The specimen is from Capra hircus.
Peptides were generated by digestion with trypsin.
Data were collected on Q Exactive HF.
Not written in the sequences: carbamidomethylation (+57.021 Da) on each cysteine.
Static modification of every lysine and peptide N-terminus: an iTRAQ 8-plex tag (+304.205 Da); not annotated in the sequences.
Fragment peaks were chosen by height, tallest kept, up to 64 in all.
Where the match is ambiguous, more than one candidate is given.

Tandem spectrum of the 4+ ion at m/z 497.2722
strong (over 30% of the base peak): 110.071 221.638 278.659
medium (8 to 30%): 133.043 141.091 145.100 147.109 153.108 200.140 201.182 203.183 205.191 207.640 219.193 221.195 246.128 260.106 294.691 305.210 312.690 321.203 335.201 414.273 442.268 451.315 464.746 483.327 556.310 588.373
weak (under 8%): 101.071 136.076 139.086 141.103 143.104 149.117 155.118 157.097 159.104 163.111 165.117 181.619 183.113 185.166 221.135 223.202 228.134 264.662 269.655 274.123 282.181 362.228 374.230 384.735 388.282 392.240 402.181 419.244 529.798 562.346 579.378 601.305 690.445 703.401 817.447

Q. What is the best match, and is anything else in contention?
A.
1. HNIVCLQNDHK, probability 99%

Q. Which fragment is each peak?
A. 101.071 imm. Q | 110.071 imm. H | 133.043 imm. C(cam) | 200.140 int NI-CO | 221.638 b1++ | 228.134 int NI | 246.128 int CL-CO | 260.106 int VC | 269.655 b2-H2O++ | 274.123 int CL | 278.659 b2++ | 294.691 y2++ | 305.210 tag ion | 335.201 b3++ | 384.735 b4++ | 402.181 int CLQ | 414.273 a1 | 442.268 b1 | 451.315 y1 | 464.746 b5++ | 529.798 y6++ | 556.310 b2 | 588.373 y2 | 601.305 y7-NH3++ | 703.401 y3 | 817.447 y4

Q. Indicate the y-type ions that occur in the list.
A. y1, y2, y3, y4 and y6.

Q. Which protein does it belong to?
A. 26S proteasome non-ATPase regulatory subunit 9 (A0A8C2S909), residues 77 to 87 (other genes whose proteins hold it: 1).